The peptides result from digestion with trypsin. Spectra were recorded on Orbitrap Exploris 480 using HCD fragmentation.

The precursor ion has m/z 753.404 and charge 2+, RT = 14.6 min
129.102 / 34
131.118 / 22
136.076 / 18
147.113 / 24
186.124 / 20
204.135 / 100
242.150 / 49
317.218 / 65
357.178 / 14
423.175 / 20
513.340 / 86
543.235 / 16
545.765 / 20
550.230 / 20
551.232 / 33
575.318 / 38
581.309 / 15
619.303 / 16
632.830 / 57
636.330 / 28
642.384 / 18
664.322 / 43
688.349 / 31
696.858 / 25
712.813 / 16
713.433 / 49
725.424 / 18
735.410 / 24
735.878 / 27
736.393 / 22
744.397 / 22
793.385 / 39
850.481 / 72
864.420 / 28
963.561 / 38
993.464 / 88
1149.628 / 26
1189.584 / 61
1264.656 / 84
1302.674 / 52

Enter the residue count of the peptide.
Number of residues: 14.

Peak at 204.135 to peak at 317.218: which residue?
For a gap of 113.083, the match is leucine or isoleucine (L/I), with residue mass 113.084.

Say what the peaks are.
129.102 (y1-H2O) | 147.113 (y1) | 186.124 (y2-H2O) | 204.135 (y2) | 242.150 (b2) | 317.218 (y3) | 357.178 (b3) | 513.340 (y5) | 545.765 (b10^2) | 575.318 (y11^2) | 632.830 (y12^2) | 642.384 (y6) | 688.349 (y13-NH3^2) | 696.858 (y13^2) | 744.397 (precursor-H2O^2) | 793.385 (b7) | 850.481 (y8) | 864.420 (b8) | 963.561 (y9) | 993.464 (b9) | 1149.628 (y11) | 1189.584 (b11) | 1264.656 (y12) | 1302.674 (b12)

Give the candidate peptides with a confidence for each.
LQDGELHAEPVLGK
Confidence: 99%

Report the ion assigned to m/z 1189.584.
Ion b11 is the peak at m/z 1189.584: the first 11 residues (LQDGELHAEPV), charge 1+.

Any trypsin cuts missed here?
There are none.